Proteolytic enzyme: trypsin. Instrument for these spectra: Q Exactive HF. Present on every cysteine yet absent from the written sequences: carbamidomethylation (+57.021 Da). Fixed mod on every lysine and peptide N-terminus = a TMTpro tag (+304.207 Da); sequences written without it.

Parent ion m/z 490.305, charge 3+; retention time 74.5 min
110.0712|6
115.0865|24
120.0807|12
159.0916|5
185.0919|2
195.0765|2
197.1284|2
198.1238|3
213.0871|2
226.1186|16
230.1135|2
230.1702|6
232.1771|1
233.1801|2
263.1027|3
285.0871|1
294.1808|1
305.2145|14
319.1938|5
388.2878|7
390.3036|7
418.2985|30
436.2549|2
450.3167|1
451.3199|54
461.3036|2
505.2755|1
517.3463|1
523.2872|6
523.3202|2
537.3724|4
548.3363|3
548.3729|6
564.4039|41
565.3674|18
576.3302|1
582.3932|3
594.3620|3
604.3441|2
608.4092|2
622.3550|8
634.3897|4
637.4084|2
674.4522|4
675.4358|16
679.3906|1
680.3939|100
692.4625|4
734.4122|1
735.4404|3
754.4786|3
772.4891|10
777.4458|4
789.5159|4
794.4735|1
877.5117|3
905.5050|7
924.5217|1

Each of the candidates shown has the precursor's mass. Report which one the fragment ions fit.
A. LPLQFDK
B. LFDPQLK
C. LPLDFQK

Selected: B, LFDPQLK. b and y ion matches: 2 for A, 9 for B and 2 for C.

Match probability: 0.99
Assignments: y1 at 451.3199 | y2 at 564.4039 | y3 at 692.4625 | y4 at 789.5159 | b1 at 418.2985 | b2 at 565.3674 | b3 at 680.3939 | b4 at 777.4458 | b5 at 905.5050 | y3-H2O at 674.4522 | y3-NH3 at 675.4358 | y4-NH3 at 772.4891 | a1 at 390.3036 | a2 at 537.3724 | a5 at 877.5117 | internal-DP-CO at 185.0919 | internal-PQ-CO at 198.1238 | internal-DP at 213.0871 | internal-PQ at 226.1186 | internal-FD at 263.1027 | F immonium at 120.0807 | whole tag at 305.2145